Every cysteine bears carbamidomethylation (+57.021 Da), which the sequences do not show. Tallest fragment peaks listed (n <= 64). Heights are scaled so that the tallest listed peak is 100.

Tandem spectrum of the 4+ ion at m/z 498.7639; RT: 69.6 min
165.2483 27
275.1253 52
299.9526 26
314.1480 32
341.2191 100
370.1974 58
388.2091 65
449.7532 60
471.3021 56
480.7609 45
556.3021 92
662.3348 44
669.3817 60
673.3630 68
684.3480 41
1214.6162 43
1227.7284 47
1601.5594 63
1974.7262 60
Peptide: HHIPAIFSESTVSDKPAR
Conf.: 0.90
Modified residues: none | Chemical formula: C88H138N26O27 | Theoretical neutral mass: 1991.0225 Da | Mass error: +2.0 ppm | Explained intensity: 52% | Cleavages seen: 7 of 17
Fragment assignments: b2 = 275.1253, b3-H2O = 370.1974, b3 = 388.2091, y4 = 471.3021, y9^2 = 480.7609, b5 = 556.3021, y12^2 = 662.3348, b6 = 669.3817, y6 = 673.3630

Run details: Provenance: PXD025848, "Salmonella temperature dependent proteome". This sample is of Salmonella enterica subsp. enterica serovar Typhimurium str. 14028S origin. Digestion enzyme: trypsin. Acquisition was done on Q Exactive.